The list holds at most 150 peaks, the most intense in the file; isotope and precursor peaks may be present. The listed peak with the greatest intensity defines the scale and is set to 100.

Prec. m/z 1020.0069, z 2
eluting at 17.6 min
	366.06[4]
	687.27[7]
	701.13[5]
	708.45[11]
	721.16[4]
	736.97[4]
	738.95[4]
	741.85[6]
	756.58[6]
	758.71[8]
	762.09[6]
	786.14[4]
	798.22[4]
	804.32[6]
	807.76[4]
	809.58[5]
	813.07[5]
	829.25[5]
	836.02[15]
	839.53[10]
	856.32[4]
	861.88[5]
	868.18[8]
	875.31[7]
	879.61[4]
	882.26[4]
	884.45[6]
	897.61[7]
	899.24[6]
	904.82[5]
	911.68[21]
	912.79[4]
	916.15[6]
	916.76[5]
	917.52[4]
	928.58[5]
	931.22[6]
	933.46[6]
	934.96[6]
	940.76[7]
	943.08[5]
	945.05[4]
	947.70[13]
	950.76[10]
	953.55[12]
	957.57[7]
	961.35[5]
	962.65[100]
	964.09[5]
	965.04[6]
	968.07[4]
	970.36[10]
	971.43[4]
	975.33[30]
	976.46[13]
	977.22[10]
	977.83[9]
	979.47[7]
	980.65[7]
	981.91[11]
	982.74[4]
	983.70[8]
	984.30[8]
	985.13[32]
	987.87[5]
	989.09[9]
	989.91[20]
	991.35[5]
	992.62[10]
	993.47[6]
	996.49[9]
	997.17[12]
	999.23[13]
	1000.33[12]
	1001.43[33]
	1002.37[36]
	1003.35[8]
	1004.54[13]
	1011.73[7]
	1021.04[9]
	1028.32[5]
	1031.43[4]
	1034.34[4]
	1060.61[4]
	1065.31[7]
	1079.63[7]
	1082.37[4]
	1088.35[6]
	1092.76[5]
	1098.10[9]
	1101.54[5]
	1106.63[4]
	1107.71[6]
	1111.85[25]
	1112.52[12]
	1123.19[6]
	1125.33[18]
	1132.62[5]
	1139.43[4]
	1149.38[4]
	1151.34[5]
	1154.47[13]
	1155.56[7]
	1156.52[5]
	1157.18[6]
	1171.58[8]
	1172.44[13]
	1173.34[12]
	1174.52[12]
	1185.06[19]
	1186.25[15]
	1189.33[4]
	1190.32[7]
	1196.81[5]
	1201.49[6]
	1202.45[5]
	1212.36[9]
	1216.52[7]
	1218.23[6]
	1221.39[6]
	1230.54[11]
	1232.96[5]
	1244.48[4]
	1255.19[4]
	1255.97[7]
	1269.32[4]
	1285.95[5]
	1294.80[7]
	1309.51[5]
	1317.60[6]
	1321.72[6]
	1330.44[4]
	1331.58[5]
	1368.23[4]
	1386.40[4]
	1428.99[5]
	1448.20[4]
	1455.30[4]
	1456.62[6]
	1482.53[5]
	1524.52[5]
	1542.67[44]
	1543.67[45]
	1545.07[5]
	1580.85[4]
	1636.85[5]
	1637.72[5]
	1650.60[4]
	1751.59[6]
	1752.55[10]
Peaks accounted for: 836.02 -> y15^2+, 875.31 -> y8, 953.55 -> y18-H2O^2+, 962.65 -> y18^2+, 1004.54 -> y9, 1230.54 -> y11, 1317.60 -> y12, 1542.67 -> y14, 1543.67 -> y14 13C, 1636.85 -> b16, 1637.72 -> b16 13C
Top candidate: DGPVKPQSPEEEKAGSDLR
How sure: secure
Error: +1.2 ppm
Matched intensity: 20%
Bond coverage: 8 of 18
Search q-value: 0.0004
Taxon: Mus musculus
Precursor neutral mass: 2037.999 Da
Residues the ladder does not order: G2-V4, P6-Q7, P9-E10, E12-S16, D17-R19

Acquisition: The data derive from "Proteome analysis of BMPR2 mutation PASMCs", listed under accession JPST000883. In terms of species, the sample is from Mus musculus. Experimental condition: material: pulmonary artery smooth muscle cells; genotype: BMPR2 mutant, PERK conditional knockout; treatment: hypoxia. For digestion, trypsin was used. Instrument for these spectra: Orbitrap Fusion ETD. The fragment scans are low resolution (about ±0.5 m/z).